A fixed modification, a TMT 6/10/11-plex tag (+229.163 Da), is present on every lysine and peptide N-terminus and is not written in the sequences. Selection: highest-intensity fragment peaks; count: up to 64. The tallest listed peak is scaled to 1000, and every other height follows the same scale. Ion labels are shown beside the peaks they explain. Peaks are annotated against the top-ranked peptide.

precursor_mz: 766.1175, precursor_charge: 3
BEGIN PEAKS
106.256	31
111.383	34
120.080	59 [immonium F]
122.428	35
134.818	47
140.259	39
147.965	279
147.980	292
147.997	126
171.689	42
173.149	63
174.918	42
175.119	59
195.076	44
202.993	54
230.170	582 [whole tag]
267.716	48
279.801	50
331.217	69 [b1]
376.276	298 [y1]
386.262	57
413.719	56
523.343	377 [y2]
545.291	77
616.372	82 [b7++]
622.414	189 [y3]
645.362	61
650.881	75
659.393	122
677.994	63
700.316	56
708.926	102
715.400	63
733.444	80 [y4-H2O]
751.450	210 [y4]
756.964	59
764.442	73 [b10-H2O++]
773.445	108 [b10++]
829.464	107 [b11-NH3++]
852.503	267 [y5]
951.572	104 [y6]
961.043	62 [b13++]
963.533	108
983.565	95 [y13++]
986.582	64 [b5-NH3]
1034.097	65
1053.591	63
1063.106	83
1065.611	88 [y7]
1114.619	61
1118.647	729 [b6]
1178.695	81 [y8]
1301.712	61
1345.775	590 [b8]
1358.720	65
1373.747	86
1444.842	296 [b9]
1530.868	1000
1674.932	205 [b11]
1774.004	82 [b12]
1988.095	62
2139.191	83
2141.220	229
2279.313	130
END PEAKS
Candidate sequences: {"TSVKEDLNVTEVFK": "very high, 99%"}
PTMs: only the fixed ones; Formula: C95[13C]12H177N20[15N]3O31; Calculated monoisotopic mass: 2295.3294 Da; Mass error: +0.5 ppm; Intensity explained: 54%; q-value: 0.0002; Organism: Canis lupus; Precursor neutral mass: 2295.331 Da

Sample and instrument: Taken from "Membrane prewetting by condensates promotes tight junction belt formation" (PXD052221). The sample comes from Canis lupus familiaris. Sample details: strain: MDCK-II. Proteins were digested with trypsin. Mass spectrometer: Orbitrap Fusion Lumos.